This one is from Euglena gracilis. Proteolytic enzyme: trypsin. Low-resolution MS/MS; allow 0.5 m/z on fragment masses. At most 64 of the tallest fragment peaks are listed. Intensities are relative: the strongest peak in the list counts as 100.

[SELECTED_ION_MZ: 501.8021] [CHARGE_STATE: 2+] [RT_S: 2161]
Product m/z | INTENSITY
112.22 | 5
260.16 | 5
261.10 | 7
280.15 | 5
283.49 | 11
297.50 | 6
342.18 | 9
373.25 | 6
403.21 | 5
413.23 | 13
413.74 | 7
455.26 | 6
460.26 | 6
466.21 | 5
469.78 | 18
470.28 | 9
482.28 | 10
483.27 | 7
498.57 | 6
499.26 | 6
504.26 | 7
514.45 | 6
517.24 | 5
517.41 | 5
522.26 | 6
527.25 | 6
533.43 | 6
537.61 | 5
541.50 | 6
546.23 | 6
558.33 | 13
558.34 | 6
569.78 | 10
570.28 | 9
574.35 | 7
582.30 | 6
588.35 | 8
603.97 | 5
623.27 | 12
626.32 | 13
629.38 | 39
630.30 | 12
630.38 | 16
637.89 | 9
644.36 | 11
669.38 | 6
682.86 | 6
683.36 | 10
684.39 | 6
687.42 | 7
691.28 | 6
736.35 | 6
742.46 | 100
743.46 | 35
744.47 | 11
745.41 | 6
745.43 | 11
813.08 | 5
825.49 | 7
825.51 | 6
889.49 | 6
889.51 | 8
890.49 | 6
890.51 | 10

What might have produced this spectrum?
LM[Oxidation]LAANILK
P(correct): 0.99
Other candidates: nothing close

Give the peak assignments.
260.16 (y2), 261.10 (b2), 373.25 (y3), 470.28 (y4-NH3), 558.33 (y5), 629.38 (y6), 742.46 (y7), 889.51 (y8), 890.49 (y8 isotope)

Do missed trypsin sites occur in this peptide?
None were missed.

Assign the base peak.
The annotation at m/z 742.46 is y7, which stands for the last 7 residues (LAANILK), charge 1+.

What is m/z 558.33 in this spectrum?
The annotation at m/z 558.33 is y5, which stands for the last 5 residues (ANILK), charge 1+.

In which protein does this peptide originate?
40S ribosomal protein S21 (A0A7L5NXY5), residues 71 to 79.